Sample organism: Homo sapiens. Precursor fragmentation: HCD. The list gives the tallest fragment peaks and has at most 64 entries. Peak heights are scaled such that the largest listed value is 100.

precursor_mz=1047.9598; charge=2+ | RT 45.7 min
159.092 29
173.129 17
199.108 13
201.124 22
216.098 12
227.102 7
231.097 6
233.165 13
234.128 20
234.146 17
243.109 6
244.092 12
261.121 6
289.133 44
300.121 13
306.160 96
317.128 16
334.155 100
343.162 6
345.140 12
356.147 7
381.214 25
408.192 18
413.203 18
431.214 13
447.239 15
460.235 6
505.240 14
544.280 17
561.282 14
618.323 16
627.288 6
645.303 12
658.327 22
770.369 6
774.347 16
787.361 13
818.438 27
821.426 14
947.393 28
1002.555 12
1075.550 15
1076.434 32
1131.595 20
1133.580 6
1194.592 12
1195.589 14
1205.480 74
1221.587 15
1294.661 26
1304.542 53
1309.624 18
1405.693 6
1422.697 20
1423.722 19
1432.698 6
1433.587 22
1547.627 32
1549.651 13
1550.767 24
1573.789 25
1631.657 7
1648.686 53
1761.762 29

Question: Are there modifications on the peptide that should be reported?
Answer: Yes, the peptide has carbamidomethylation on C10.

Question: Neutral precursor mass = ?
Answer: The value is 2093.905 Da, the product of (m/z − 1.00728) and 2.

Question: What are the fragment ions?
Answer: [(234.146, "y_2"), (381.214, "y_3"), (544.280, "y_4"), (658.327, "y_5"), (787.361, "y_6"), (947.393, "y_7"), (1076.434, "y_8"), (1205.480, "y_9"), (1304.542, "y_10"), (1433.587, "y_11"), (1547.627, "y_12"), (1648.686, "y_13"), (1761.762, "y_14"), (334.155, "b_2"), (447.239, "b_3"), (1631.657, "y_13-NH3"), (645.303, "b_5-NH3"), (774.347, "b_6-NH3"), (306.160, "a_2"), (216.098, "int TN"), (244.092, "int NE"), (343.162, "int NEV"), (345.140, "int TNE"), (159.092, "immonium W")]

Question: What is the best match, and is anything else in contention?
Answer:
1) WFLTNEVEEC(cam)ENYFSK (0.99)
Likely also present: TESLIQQYEAISLLNSER, 2+, precursor 1047.54. Ions: b_2 231.097, b_4 431.214, y_4 505.240, y_5 618.323, y_7 818.438, y_9 1002.555, y_10 1131.595, y_11 1294.661